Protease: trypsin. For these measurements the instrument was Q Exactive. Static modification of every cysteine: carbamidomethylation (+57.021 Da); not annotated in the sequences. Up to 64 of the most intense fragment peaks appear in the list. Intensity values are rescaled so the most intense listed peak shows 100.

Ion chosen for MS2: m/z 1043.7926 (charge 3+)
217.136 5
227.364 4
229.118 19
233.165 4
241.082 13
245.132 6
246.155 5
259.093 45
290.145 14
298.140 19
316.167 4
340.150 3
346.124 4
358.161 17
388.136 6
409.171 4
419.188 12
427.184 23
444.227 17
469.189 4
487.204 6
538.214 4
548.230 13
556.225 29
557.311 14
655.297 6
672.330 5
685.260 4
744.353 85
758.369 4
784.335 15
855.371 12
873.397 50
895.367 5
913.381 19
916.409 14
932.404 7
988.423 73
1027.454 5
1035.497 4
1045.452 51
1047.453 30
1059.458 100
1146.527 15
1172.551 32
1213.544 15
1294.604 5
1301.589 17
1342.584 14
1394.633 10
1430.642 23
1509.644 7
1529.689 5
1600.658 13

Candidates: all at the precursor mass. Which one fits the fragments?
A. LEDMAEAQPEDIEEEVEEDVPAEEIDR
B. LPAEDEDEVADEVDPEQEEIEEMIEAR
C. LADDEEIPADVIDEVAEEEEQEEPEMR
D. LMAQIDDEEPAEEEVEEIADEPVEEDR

(D)
Matched b and y ions per candidate: 7 for A, 2 for B, 1 for C and 21 for D.

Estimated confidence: very strong, 99%
Identified fragments: 290.145 y2; 419.188 y3; 548.230 y4; 744.353 y6; 873.397 y7; 988.423 y8; 1059.458 y9; 1172.551 y10; 1301.589 y11; 1430.642 y12; 1529.689 y13; 245.132 b2; 316.167 b3; 444.227 b4; 557.311 b5; 672.330 b6; 916.409 b8; 1045.452 b9; 1213.544 b11; 1342.584 b12; 1600.658 b14; 217.136 a2; 229.118 internal-ID; 241.082 internal-EE-H2O; 259.093 internal-EE; 298.140 internal-EPA; 340.150 internal-EEV-H2O; 358.161 internal-EEV; 388.136 internal-EEE; 427.184 internal-EEPA; 487.204 internal-EEEV; 556.225 internal-PAEEE; 655.297 internal-PAEEEV